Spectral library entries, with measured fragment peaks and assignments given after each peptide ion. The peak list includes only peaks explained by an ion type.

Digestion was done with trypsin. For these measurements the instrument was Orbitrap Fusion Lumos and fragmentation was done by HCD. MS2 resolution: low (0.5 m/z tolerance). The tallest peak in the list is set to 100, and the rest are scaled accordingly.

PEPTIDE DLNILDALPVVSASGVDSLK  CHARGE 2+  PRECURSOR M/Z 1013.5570
229.10 5 b(2)+
343.20 22 b(3)+
428.21 5 a(4)+
456.21 16 b(4)+
569.30 6 b(5)+
618.38 7 y(6)+
684.36 5 b(6)+
705.45 7 y(7)+
738.38 12 b(7)-NH3+
755.44 18 b(7)+
756.39 5 b(7)+ isotope
776.43 7 y(8)+
863.49 14 y(9)+
868.67 5 b(8)+
962.43 7 y(10)+
1158.69 100 y(12)+
1159.68 41 y(12)+ isotope
1271.79 16 y(13)+
1272.73 9 y(13)+ isotope
1342.78 9 y(14)+
1343.86 5 y(14)+ isotope
1457.81 14 y(15)+
1458.85 10 y(15)+ isotope
1570.92 13 y(16)+
1571.87 8 y(16)+ isotope
Chance of being right: 0.99

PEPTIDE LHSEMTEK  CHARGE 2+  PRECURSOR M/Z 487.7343
223.22 12 a(2)+
234.12 19 b(4)++ or b(2)-NH3+
251.15 42 b(2)+
258.12 7 y(2)-H2O+
276.14 7 y(2)+
341.22 10 b(6)-H2O++
377.24 8 y(3)+
422.36 26 y(7)-H2O++
431.39 100 y(7)++
449.23 5 b(4)-H2O+
478.88 24 precursor-H2O++
508.24 6 y(4)+
598.28 4 b(5)+
637.38 7 y(5)+
681.39 5 b(6)-H2O+
706.36 7 y(6)-H2O+
724.34 81 y(6)+
725.35 34 y(6)+ isotope
810.31 4 b(7)-H2O+
861.44 8 y(7)+
862.42 5 y(7)+ isotope
Chance of being right: 0.99